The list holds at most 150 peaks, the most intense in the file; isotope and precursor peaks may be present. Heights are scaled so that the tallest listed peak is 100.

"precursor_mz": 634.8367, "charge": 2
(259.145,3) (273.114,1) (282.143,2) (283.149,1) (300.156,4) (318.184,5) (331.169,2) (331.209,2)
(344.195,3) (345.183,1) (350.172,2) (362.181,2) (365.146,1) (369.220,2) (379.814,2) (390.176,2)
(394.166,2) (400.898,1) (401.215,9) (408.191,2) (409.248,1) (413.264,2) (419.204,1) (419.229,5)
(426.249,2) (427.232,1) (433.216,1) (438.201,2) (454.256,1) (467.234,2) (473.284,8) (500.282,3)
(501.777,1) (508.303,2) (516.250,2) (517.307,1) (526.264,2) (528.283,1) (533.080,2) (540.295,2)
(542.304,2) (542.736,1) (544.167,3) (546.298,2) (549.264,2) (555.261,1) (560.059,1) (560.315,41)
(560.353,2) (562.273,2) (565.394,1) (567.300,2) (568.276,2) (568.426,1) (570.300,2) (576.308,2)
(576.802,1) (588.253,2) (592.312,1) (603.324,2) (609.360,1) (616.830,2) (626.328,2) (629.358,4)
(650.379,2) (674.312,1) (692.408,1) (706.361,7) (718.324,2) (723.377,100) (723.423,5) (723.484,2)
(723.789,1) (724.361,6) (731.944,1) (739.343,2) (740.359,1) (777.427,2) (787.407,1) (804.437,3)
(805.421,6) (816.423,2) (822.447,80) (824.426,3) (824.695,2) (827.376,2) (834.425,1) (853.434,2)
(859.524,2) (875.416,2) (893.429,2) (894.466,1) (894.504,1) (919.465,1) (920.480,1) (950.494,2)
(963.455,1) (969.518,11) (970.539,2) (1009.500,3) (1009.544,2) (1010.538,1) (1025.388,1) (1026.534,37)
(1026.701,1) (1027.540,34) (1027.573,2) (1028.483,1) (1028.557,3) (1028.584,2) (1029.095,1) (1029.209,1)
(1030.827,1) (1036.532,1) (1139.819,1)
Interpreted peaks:
473.284: y4
560.315: y5
723.377: y6
822.447: y7
969.518: y8
1026.534: y9
300.156: b3
546.298: b5
542.304: y5-H2O
706.361: y6-NH3
804.437: y7-H2O
805.421: y7-NH3
1009.500: y9-NH3
282.143: b3-H2O
528.283: b5-H2O
963.455: b9-H2O
626.328: precursor-NH3++
350.172: int VYS
365.146: int YSN
283.149: b3-H2O isotope
1027.540: y9 isotope
Call: EIGFVYSNALR [0.99]
PTMs: none
Chemical formula: C58H89N15O17
Calculated mass: 1267.6561 Da
Protein: Uncharacterized protein (LOC116042790, A0A8C9WZR1)
Stretches of unproven order: E1-I2, N8-R11

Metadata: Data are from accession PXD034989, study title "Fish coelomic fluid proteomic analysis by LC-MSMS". The digest was prepared with trypsin. The mass spectrometer used for acquisition was timsTOF Pro.